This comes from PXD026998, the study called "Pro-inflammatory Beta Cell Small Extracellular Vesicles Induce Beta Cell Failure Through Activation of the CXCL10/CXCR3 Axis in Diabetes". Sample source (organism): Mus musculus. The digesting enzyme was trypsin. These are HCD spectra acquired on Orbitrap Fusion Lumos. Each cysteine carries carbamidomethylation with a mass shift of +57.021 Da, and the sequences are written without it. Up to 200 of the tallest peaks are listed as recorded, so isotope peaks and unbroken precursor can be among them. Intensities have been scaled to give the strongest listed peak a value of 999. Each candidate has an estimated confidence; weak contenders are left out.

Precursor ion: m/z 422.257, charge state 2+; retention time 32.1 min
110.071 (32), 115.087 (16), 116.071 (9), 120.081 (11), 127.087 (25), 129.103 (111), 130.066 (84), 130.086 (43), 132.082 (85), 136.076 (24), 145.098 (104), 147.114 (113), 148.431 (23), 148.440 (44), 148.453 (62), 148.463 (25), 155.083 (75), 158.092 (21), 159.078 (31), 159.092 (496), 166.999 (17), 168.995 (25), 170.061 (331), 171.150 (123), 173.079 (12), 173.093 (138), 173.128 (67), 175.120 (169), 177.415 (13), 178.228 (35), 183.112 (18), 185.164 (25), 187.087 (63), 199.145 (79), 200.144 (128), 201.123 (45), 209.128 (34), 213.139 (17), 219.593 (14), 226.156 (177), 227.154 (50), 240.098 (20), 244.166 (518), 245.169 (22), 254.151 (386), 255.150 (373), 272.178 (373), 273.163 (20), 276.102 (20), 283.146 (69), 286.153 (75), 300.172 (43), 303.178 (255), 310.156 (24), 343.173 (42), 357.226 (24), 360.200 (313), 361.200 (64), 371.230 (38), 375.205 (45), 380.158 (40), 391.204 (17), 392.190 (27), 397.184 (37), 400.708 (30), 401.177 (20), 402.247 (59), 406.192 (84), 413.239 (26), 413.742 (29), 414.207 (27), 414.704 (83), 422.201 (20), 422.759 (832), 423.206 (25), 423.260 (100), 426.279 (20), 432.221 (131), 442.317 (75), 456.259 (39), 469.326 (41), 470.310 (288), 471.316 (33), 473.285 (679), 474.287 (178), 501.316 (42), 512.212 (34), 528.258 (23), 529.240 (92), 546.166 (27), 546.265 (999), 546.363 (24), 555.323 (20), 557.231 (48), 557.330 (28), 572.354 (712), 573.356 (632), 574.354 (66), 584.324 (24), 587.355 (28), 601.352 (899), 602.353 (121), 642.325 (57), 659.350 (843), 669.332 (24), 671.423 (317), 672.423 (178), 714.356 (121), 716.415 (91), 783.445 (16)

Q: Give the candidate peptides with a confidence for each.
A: ATVVIGQR
Chance of being right: 99%

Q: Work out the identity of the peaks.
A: 572.354 y5, 473.285 y4, 244.166 a3, 254.151 b3-18, 671.423 y6, 360.200 y3, 303.178 y2, 474.287 y4+i, 672.423 y6+i, 175.120 y1, 173.093 b2, 145.098 a2, 155.083 b2-18, 286.153 y2-17, 361.200 y3+i, 343.173 y3-17, 456.259 y4-17, 371.230 b4, 413.742 prec-17(2+), 245.169 a3+i, 158.092 y1-17, 555.323 y5-17

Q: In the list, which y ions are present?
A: y1, y2, y3, y4, y5 and y6.

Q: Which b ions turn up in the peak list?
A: b2 and b4.